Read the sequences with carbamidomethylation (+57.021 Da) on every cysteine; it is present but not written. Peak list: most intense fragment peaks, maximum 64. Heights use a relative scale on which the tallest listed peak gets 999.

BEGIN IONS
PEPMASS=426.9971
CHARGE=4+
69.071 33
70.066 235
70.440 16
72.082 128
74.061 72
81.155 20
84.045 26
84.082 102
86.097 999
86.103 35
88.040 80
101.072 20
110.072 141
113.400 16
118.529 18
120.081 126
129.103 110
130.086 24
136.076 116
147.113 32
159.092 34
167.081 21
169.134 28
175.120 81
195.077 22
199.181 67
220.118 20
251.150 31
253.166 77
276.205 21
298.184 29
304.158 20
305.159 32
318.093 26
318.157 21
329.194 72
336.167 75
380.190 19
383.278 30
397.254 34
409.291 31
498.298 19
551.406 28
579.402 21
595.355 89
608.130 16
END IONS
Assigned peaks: 147.113 (y1) | 74.061 (y1^2) | 397.254 (y3) | 498.298 (y4) | 595.355 (y5) | 298.184 (y5^2) | 383.278 (b3) | 579.402 (b5) | 129.103 (y1-18) | 130.086 (y1-17) | 199.181 (a2) | 551.406 (a5) | 251.150 (int(HL)) | 318.093 (int(SDD)) | 318.157 (int(PTH-18)) | 336.167 (int(PTH)) | 70.066 (immonium P) | 72.082 (immonium V) | 84.082 (immonium K-17) | 86.097 (immonium L/I) | 88.040 (immonium D) | 110.072 (immonium H)
Proposed peptides: {"ILRPVTSDDIPTHLK": 0.90}
Formula: C76H129N21O23
Monoisotopic mass: 1703.9570 Da
Share of listed intensity explained: 72%
Bond coverage: 6 of 14
Observed mass: 1703.959 Da

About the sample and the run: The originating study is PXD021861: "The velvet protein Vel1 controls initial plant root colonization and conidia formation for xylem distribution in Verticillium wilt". The biological source of the sample is Verticillium dahliae JR2. Protease for the digest: trypsin. The spectra were recorded on Q Exactive HF. Processing: isotope clusters collapsed and converted to charge 1; other peaks left as measured.